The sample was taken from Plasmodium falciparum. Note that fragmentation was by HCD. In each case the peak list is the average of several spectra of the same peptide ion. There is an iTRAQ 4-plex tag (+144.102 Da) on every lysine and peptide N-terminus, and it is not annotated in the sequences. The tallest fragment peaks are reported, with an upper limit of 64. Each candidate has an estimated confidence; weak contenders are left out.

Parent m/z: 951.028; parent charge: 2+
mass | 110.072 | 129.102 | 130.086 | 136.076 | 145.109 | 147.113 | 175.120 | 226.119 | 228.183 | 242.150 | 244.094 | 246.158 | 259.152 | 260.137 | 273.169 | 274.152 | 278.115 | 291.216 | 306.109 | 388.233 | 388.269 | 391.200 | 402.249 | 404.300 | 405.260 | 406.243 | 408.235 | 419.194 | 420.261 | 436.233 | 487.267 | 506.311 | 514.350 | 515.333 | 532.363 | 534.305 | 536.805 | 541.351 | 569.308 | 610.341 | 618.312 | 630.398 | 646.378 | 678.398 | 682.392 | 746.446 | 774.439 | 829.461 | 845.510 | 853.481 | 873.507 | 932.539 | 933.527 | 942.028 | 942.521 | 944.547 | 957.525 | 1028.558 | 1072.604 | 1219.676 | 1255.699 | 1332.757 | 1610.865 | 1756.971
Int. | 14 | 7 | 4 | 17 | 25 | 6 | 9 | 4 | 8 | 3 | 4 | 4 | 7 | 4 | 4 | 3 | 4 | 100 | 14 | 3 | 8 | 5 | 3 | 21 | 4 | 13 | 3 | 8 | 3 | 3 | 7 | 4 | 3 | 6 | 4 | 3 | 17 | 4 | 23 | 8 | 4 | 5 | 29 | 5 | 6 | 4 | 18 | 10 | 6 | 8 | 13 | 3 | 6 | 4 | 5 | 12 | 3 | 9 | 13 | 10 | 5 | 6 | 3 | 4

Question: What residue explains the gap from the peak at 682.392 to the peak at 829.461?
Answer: The gap comes to 147.069. The residue that fits is phenylalanine (F), residue mass 147.068.

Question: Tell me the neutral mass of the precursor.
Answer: 1900.041 Da, the result of (m/z minus 1.00728) times 2.

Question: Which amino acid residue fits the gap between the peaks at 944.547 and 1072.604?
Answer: Between the peaks lies a gap of 128.057, matching glutamine (Q), for which the residue mass is 128.059.

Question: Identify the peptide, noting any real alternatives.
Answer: NKDQVAQFIYDK
ID confidence: firm, 99%

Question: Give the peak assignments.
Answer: imm(Y) 136.076, tag ion 145.109, int. DQ 244.094, b1 259.152, y1 291.216, y2-H2O 388.233, y2 406.243, b7²⁺ 536.805, y3 569.308, b8²⁺ 610.341, b3 646.378, y4 682.392, a4 746.446, b4 774.439, y5 829.461, a5 845.510, b5 873.507, p-H2O²⁺ 942.028, p-NH3²⁺ 942.521, b6 944.547, y6 957.525, y7 1028.558, b7 1072.604, b8 1219.676, b9 1332.757